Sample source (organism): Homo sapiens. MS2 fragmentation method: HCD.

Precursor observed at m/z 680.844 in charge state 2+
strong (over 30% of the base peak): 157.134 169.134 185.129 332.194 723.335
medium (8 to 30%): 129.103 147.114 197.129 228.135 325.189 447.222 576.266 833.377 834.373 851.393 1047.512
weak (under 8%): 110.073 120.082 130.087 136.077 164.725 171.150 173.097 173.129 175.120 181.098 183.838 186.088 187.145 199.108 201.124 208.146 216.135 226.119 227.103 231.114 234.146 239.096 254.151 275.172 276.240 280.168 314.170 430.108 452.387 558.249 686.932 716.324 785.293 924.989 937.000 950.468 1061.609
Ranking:
#1 ALEPVQFEDGQK 99%
PTMs: none
Formula: C60H93N15O21
Monoisotopic mass: 1359.6670 Da
Taxon: Homo sapiens
Neutral mass: 1359.673 Da
Peak assignments: 120.082 [immonium F]; 129.103 [y1-H2O]; 130.087 [y1-NH3]; 147.114 [y1]; 157.134 [a2]; 169.134 [internal PV-CO]; 185.129 [b2]; 186.088 [internal GQ]; 197.129 [internal PV]; 199.108 [internal EP-CO]; 227.103 [internal EP]; 228.135 [internal VQ]; 275.172 [y2]; 314.170 [b3]; 325.189 [internal PVQ]; 332.194 [y3]; 447.222 [y4]; 558.249 [y5-H2O]; 576.266 [y5]; 716.324 [internal PVQFED]; 723.335 [y6]; 833.377 [y7-H2O]; 834.373 [y7-NH3]; 851.393 [y7]; 950.468 [y8]; 1047.512 [y9]